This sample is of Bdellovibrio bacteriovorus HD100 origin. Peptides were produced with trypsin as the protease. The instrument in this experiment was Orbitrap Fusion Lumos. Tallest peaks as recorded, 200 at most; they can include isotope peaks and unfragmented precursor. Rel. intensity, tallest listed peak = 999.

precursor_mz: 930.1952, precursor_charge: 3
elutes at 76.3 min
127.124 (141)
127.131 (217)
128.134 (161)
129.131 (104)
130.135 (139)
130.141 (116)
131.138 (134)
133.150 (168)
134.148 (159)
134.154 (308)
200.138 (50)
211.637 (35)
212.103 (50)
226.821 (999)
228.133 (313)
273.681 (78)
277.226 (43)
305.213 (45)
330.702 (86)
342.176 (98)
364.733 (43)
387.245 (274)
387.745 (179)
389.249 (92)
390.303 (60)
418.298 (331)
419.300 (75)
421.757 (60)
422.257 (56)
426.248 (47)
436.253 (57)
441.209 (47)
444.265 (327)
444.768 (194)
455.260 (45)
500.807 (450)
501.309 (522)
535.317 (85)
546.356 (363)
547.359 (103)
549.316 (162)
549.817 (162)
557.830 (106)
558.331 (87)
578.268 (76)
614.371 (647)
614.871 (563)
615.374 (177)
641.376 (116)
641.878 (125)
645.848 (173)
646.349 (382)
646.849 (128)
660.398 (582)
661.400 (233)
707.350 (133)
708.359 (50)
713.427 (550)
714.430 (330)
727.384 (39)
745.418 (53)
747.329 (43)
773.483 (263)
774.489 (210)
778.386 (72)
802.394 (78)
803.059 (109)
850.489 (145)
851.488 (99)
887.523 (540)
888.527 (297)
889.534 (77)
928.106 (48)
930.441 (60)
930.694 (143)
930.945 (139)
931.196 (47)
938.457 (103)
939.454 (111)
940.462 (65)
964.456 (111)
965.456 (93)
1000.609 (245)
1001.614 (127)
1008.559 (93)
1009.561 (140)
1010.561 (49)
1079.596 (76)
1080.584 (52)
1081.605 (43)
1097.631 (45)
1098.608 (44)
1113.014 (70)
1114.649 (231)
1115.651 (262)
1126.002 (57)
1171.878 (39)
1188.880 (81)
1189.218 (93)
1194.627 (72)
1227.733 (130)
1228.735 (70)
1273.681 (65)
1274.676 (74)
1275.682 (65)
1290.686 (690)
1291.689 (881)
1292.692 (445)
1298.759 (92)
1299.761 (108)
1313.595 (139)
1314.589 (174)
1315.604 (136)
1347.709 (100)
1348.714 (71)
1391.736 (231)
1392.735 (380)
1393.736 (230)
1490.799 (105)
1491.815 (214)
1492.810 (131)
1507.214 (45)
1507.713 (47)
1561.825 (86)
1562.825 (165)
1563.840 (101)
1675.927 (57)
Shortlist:
#1 [TMTpro]-IQNLNLNLAVTPNAGTHPVQTLR (0.99)
Modifications: a TMTpro tag on the N-terminus
Chemical formula: C116[13C]7H207N35[15N]2O36
Explained intensity: 51%
Bond coverage: 16 of 22
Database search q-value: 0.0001
Observed mass: 2787.564 Da
Order taken from the database: P12-N13, G15-T16, P18-Q20, T21-R23
Peak assignments:
mz,ion
127.124,tag reporter
127.131,tag reporter
128.134,tag reporter
129.131,tag reporter
130.135,tag reporter
130.141,tag reporter
131.138,tag reporter
133.150,tag reporter
134.148,tag reporter
134.154,tag reporter
305.213,intact tag
342.176,int. NLN
389.249,y3
390.303,a1
418.298,b1
419.300,b1 isotope
441.209,int. PNAGT
455.260,int. NLNL
546.356,b2
547.359,b2 isotope
578.268,int. PNAGTH
645.848,y12++
660.398,b3
661.400,b3 isotope
713.427,y6
714.430,y6 isotope
773.483,b4
774.489,b4 isotope
850.489,y7
851.488,y7 isotope
887.523,b5
888.527,b5 isotope
889.534,b5 2nd isotope
1000.609,b6
1001.614,b6 isotope
1008.559,y9
1079.596,y10
1097.631,b7-NH3
1114.649,b7
1115.651,b7 isotope
1227.733,b8
1228.735,b8 isotope
1290.686,y12
1291.689,y12 isotope
1292.692,y12 2nd isotope
1298.759,b9
1299.761,b9 isotope
1391.736,y13
1392.735,y13 isotope
1393.736,y13 2nd isotope
1490.799,y14
1561.825,y15